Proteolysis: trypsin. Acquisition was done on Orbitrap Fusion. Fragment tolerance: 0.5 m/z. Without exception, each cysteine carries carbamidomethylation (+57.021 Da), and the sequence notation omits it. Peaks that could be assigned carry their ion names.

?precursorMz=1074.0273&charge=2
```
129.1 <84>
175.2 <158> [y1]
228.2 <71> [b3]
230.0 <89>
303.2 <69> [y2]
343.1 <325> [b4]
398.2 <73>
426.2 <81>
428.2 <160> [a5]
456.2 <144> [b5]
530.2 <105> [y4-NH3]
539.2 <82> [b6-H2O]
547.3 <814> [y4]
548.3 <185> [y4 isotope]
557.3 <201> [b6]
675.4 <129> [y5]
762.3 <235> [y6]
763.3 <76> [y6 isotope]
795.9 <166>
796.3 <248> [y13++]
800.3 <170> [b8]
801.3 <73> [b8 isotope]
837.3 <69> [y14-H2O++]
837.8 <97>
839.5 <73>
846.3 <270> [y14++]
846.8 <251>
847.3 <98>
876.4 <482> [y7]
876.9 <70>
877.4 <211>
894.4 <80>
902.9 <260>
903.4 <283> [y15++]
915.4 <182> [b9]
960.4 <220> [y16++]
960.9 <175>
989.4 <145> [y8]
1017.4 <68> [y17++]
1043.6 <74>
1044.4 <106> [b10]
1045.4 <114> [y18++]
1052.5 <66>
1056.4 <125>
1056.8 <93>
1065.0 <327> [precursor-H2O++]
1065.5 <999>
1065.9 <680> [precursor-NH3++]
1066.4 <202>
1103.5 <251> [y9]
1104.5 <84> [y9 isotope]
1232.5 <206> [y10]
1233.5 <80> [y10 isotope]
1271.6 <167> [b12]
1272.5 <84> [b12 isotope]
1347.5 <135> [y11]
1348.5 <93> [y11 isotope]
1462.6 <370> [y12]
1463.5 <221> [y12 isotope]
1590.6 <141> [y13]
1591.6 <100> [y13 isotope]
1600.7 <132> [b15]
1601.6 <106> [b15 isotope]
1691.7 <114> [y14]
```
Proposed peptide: GGLDLTKDDENINSQPFQR
Confidence in the match: confident
Competing matches: none
Modifications: none | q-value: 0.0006 | Observed mass: 2146.040 Da | Residues whose order the peaks leave open: P16-F17